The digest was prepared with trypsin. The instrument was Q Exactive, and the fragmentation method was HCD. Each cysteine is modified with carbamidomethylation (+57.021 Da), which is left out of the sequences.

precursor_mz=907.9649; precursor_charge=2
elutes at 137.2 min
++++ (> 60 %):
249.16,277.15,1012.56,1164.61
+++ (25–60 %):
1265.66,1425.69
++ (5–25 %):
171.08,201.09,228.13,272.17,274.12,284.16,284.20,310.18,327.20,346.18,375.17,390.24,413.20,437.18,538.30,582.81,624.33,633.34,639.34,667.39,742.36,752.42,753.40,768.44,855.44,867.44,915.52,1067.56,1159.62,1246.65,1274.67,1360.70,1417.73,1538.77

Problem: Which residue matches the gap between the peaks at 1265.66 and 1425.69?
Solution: The difference is 160.03, which corresponds to cysteine (C) with carbamidomethylation, residue mass 160.03.

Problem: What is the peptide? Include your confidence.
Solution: IYLCTPSLDLTDIYK 0.99

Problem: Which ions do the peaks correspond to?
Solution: y2 +YK at 310.18; y5 +TDI at 639.34; y6 +L at 752.42; y7 +D at 867.44; y9 +SL at 1067.56; y10 +P at 1164.61; y10++ at 582.81; y11 +T at 1265.66; y11++ at 633.34; y12 +C at 1425.69; y13 +L at 1538.77; b2 +IY at 277.15; b3 +L at 390.24; y11-H2O++ at 624.33; a2 at 249.16; internal LC at 274.12; internal LCT at 375.17; internal PSLD at 413.20; internal YLC at 437.18
Apparently also in the isolation window: LGIIGNSFPFTPIANPR/2 at m/z 907.50, with y2 at 272.17; b3 at 284.20; y6 at 667.39; y7 at 768.44; y9 at 1012.56; y10 at 1159.62; y11 at 1246.65; y12 at 1360.70; y13 at 1417.73